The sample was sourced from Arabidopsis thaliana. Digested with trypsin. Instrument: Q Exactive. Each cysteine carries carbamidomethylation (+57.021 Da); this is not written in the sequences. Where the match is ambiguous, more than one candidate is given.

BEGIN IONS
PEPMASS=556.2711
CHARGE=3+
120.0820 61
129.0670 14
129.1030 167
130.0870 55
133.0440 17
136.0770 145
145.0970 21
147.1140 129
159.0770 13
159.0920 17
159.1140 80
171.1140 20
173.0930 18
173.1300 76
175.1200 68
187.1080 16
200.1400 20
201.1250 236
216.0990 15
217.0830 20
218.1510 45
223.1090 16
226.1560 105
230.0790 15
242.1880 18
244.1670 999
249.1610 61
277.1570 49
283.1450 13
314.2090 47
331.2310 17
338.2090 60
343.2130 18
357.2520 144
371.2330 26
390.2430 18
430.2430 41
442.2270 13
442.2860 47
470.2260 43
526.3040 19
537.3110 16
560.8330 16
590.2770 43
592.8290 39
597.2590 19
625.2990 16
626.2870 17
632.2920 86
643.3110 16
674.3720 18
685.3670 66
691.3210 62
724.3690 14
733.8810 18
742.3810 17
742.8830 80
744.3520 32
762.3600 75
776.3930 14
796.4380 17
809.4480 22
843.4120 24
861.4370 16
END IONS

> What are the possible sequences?
ATDNQLYVATCSPAR (confidence 99%)

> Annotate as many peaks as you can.
- immonium C(cam), 133.04
- immonium Y, 136.08
- a2, 145.10
- b2, 173.09
- y1, 175.12
- y3, 343.21
- y4, 430.24
- y5, 590.28
- b6-H2O, 625.30
- b6-NH3, 626.29
- b6, 643.31
- y6, 691.32
- y7-H2O, 744.35
- y7, 762.36
- y8-H2O, 843.41
- y8, 861.44

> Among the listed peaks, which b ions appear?
b2 and b6.

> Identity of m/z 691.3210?
The ion at m/z 691.3210 is y6, corresponding to the last 6 residues (TCSPAR), charge 1+.